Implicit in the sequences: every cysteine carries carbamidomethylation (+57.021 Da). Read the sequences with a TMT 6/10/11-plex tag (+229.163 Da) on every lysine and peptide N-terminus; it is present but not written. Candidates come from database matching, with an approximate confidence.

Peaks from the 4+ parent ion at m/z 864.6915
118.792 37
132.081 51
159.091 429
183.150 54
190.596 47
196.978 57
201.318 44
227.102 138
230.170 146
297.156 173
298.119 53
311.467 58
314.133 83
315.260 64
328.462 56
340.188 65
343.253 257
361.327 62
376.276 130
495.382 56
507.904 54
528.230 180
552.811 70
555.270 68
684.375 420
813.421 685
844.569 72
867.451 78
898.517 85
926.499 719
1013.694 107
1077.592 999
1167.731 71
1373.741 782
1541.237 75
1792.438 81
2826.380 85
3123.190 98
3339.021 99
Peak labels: 867.451 [y7]; 1077.592 [y9]; 1373.741 [y12]; 343.253 [b1]; 684.375 [b4]; 813.421 [b5]; 926.499 [b6]; 315.260 [a1]; 227.102 [internal-PE]; 297.156 [internal-PAQ]; 314.133 [internal-SEP]; 528.230 [internal-PESVD]; 159.091 [immonium W]; 230.170 [whole tag]
Putative peptide: IPEDEIWQSEPESVDVPAQPITTTFLER (0.90)
Modifications: only the fixed ones; Calculated monoisotopic mass: 3454.7347 Da; Share of listed intensity explained: 75%; Cleavages seen: 7 of 27; Taxon: Homo sapiens; Residues whose order the peaks leave open: P2-D4, W7-V16, P17-Q19, P20-I21, T22-R28

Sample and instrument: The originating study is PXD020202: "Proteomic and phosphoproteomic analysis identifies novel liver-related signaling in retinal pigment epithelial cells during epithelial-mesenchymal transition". Material from Homo sapiens was analysed. Recorded for this sample: strain: hiPSC-derived retinal pigment epithelium (from IMR-90 fibroblast iPSCs); material: cells. The proteins had been digested by trypsin. Mass spectrometer: Q Exactive. Processing: isotope clusters collapsed and converted to charge 1; other peaks left as measured.